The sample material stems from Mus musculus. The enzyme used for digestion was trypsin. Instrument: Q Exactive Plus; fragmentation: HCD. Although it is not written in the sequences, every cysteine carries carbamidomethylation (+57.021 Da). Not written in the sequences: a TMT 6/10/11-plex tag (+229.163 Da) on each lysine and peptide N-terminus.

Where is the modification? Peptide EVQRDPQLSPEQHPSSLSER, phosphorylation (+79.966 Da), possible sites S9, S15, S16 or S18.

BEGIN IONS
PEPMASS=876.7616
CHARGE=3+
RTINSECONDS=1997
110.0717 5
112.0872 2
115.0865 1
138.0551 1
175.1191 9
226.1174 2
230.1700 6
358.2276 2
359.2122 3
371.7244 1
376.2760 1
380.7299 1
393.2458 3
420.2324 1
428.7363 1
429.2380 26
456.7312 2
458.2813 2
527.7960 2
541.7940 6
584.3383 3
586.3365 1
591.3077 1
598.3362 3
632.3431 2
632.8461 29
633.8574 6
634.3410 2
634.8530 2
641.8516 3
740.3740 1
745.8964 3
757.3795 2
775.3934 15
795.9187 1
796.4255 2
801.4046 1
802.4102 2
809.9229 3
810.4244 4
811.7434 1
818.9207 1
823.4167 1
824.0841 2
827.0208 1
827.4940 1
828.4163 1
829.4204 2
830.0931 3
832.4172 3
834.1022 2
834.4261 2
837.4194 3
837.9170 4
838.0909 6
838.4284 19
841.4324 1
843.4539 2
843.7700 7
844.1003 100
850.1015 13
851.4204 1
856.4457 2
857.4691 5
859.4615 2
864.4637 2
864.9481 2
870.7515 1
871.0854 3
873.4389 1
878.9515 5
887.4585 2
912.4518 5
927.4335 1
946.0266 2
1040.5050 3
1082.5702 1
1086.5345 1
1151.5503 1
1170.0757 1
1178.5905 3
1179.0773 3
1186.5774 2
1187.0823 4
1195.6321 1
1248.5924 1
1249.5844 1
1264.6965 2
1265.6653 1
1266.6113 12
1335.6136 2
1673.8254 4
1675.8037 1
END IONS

S9 is the site: EVQRDPQLS(+79.97)PEQHPSSLSER. Putting the modification on S9 matches y7 at 775.3934, y8 at 912.4518 and y11 at 1266.6113; putting it on S15 does not. Ion evidence (y7 at 775.3934, y8 at 912.4518 and y11 at 1266.6113) fits S9, not S16. Looking at y7 at 775.3934, y8 at 912.4518 and y11 at 1266.6113, the match is with S9, not with S18.

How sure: secure
Peak labels: 110.0717 (immonium H), 112.0872 (immonium R-NH3), 175.1191 (y1), 226.1174 (int(PQ)), 230.1700 (intact tag), 359.2122 (b1), 371.7244 (b4++), 420.2324 (b5-H2O++), 429.2380 (b5++), 456.7312 (y8++), 458.2813 (b2), 541.7940 (b7++), 586.3365 (b3), 591.3077 (y5), 598.3362 (b8++), 632.8461 (b9-H3PO4++), 745.8964 (b11-H3PO4++), 757.3795 (y7-H2O), 775.3934 (y7), 809.9229 (b12-H3PO4++), 810.4244 (b12-H3PO4++ M+1), 837.4194 (y15-H3PO4++), 837.9170 (y15-H3PO4++ M+1), 844.1003 (p-H3PO4+++), 857.4691 (b5), 870.7515 (p-H2O+++), 871.0854 (p-NH3+++), 912.4518 (y8), 927.4335 (b13++), 1040.5050 (y9), 1082.5702 (b7), 1086.5345 (y19-H3PO4++), 1151.5503 (y10-H2O), 1178.5905 (b19-H3PO4++), 1248.5924 (y11-H2O), 1249.5844 (y11-NH3), 1264.6965 (b9-H3PO4), 1266.6113 (y11), 1335.6136 (y12-H3PO4), 1673.8254 (y15-H3PO4)